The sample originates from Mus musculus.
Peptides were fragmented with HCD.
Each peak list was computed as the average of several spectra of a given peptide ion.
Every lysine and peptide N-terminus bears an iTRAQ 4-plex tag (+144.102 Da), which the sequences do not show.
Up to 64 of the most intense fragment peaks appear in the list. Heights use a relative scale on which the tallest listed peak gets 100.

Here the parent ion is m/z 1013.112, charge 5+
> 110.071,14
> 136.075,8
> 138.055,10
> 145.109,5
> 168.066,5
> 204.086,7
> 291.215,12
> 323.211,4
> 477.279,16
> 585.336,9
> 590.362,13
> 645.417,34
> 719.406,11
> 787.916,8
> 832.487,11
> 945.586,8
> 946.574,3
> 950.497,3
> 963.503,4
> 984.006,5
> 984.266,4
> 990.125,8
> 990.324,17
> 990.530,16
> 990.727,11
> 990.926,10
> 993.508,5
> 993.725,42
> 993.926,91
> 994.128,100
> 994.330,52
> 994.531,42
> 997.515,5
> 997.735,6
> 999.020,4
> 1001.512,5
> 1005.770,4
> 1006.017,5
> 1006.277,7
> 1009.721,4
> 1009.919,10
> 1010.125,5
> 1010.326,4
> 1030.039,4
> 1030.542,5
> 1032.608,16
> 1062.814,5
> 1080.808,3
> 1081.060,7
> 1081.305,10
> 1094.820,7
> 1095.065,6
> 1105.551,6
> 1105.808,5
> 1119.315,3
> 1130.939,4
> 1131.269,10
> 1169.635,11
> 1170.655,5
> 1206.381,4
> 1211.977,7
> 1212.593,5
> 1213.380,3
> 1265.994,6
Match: KLDPAQS(+79.97)ASRENLLEEQGS(+79.97)IALRQGQIDNQYQSLLELGEK (very low, 20%) or KLDPAQSAS(+79.97)RENLLEEQGS(+79.97)IALRQGQIDNQYQSLLELGEK (very low, 15%) or KLDPAQS(+79.97)AS(+79.97)RENLLEEQGSIALRQGQIDNQYQSLLELGEK (very low, 10%) or KLDPAQSASRENLLEEQGS(+79.97)IALRQGQIDNQY(+79.97)QSLLELGEK (very low, 5%)
Localization is not certain.
Peak annotations (best match):
> 110.071,14 [n/a]
> 136.075,8 [imm(Y)]
> 138.055,10 [n/a]
> 145.109,5 [intact tag]
> 168.066,5 [n/a]
> 204.086,7 [n/a]
> 291.215,12 [y(1)]
> 323.211,4 [b(3)(2+)]
> 477.279,16 [y(3)]
> 585.336,9 [n/a]
> 590.362,13 [y(4)]
> 645.417,34 [b(3)]
> 719.406,11 [y(5)]
> 787.916,8 [n/a]
> 832.487,11 [y(6)]
> 945.586,8 [n/a]
> 946.574,3 [n/a]
> 950.497,3 [n/a]
> 963.503,4 [n/a]
> 984.006,5 [n/a]
> 984.266,4 [n/a]
> 990.125,8 [n/a]
> 990.324,17 [n/a]
> 990.530,16 [n/a]
> 990.727,11 [n/a]
> 990.926,10 [n/a]
> 993.508,5 [precursor-98(5+)]
> 993.725,42 [n/a]
> 993.926,91 [n/a]
> 994.128,100 [n/a]
> 994.330,52 [n/a]
> 994.531,42 [n/a]
> 997.515,5 [n/a]
> 997.735,6 [n/a]
> 999.020,4 [n/a]
> 1001.512,5 [n/a]
> 1005.770,4 [n/a]
> 1006.017,5 [n/a]
> 1006.277,7 [n/a]
> 1009.721,4 [n/a]
> 1009.919,10 [n/a]
> 1010.125,5 [n/a]
> 1010.326,4 [n/a]
> 1030.039,4 [n/a]
> 1030.542,5 [n/a]
> 1032.608,16 [y(8)]
> 1062.814,5 [n/a]
> 1080.808,3 [n/a]
> 1081.060,7 [n/a]
> 1081.305,10 [n/a]
> 1094.820,7 [n/a]
> 1095.065,6 [n/a]
> 1105.551,6 [n/a]
> 1105.808,5 [n/a]
> 1119.315,3 [n/a]
> 1130.939,4 [n/a]
> 1131.269,10 [n/a]
> 1169.635,11 [n/a]
> 1170.655,5 [n/a]
> 1206.381,4 [n/a]
> 1211.977,7 [n/a]
> 1212.593,5 [n/a]
> 1213.380,3 [n/a]
> 1265.994,6 [n/a]